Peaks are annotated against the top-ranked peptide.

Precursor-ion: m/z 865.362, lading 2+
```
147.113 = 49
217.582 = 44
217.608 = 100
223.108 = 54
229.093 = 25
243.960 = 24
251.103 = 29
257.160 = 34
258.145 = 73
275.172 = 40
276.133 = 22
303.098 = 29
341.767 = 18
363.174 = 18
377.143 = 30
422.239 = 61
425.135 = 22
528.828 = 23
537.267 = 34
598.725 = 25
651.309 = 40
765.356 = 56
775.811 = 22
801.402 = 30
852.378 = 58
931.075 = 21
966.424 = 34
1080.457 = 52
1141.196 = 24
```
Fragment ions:
147.113: y1
275.172: y2
422.239: y3
537.267: y4
651.309: y5
765.356: y6
852.378: y7
966.424: y8
251.103: b2
257.160: y2-18
258.145: y2-17
223.108: a2
229.093: internal-NN
276.133: internal-FQ
377.143: internal-NDF
Potential peptides:
1) YSGNNNNNSNNDFQK - 99%
Explained intensity: 59%
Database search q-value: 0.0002
From protein: Thyroid hormone receptor-associated protein 3 (THRAP3, Q9Y2W1)
Residues: 848-862
Protein's organism: Homo sapiens
Neutral mass: 1728.709 Da
Residues whose order the peaks leave open: Y1-S2, G3-N7

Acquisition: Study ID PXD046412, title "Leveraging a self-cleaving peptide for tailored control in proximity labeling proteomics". The sample originates from Homo sapiens. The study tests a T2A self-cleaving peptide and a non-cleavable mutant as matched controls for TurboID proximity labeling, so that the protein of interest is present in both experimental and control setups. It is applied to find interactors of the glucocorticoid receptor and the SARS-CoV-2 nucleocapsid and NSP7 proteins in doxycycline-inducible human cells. Experimental condition: material: cells; extract: streptavidin pull-down of biotinylated proteins. Enzymatic digestion was performed using trypsin. Acquired on Q Exactive HF. The software merged each recognised isotope cluster into one peak at charge 1.